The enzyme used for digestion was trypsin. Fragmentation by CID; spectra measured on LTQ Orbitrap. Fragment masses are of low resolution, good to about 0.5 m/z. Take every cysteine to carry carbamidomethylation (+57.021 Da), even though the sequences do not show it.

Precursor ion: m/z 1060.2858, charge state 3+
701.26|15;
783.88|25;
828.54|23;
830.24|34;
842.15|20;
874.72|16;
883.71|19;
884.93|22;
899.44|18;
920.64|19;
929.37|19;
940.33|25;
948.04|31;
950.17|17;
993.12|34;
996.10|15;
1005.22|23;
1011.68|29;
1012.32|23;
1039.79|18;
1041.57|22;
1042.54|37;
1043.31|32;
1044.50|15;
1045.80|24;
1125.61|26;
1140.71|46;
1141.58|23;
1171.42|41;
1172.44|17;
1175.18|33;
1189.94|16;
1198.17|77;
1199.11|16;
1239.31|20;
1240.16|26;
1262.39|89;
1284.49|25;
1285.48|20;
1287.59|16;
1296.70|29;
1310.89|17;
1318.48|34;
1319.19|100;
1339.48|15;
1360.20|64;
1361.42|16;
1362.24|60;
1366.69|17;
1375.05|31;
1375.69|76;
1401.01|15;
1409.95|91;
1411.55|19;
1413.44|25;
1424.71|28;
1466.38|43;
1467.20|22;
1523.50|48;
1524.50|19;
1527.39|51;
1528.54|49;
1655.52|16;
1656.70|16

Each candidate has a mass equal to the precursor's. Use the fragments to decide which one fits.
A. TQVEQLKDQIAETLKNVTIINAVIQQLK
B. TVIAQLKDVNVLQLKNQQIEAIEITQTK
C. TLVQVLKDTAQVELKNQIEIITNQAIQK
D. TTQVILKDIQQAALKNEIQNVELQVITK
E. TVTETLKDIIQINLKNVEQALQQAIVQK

Choice D (TTQVILKDIQQAALKNEIQNVELQVITK). Counting the matched b and y ions gives 3 for A, 2 for B, 7 for C, 31 for D and 2 for E.

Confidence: very high, 99%
Assigned peaks:
701.26  y6
828.54  y14++
830.24  y7
883.71  b16++
884.93  y15++
899.44  b8
920.64  y16++
929.37  y8
948.04  b17++
950.17  y25+++
1012.32  b9
1125.61  b20++
1140.71  y20++
1171.42  y10
1172.44  y10 isotope
1175.18  b21++
1198.17  y21++
1239.31  b22++
1262.39  y22++
1284.49  y11
1285.48  y11 isotope
1319.19  y23++
1339.48  b12
1360.20  b24++
1375.69  y24++
1409.95  b25++
1413.44  y12
1424.71  y25++
1466.38  b26++
1523.50  b14
1524.50  b14 isotope
1527.39  y13
1528.54  y13 isotope
1655.52  y14
1656.70  y14 isotope